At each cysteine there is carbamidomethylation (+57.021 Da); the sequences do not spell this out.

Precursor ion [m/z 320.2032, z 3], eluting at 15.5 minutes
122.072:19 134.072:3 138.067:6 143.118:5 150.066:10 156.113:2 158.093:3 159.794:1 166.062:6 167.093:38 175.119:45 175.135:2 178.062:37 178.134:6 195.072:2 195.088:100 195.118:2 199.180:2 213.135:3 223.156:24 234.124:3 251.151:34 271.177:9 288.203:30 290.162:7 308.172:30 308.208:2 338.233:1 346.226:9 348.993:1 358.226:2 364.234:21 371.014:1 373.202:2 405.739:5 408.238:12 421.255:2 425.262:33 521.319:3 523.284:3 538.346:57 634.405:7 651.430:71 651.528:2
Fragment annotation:
175.119 y1 +R
288.203 y2 +I
425.262 y3 +H
213.135 y3++
538.346 y4 +L
651.430 y5 +L
308.172 b3 +LGH
421.255 b4 +L
158.093 y1-NH3
271.177 y2-NH3
408.238 y3-NH3
521.319 y4-NH3
634.405 y5-NH3
290.162 b3-H2O
143.118 a2
167.093 internal GH-CO
195.088 internal GH
223.156 internal HL-CO
251.151 internal HL
364.234 internal HLL
Likeliest peptide: LGHLLHIR
Probability: 0.99
Theoretical neutral mass: 957.5872 Da
Intensity explained: 81%
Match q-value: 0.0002
Neutral mass: 957.588 Da

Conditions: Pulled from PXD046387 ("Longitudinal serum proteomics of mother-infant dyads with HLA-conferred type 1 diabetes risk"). Organism of origin: Homo sapiens. Experimental condition: material: serum; clinical group: HLA-conferred type 1 diabetes risk. Proteins were cut into peptides with trypsin. Fragment spectra were generated by HCD and measured on Q Exactive HF.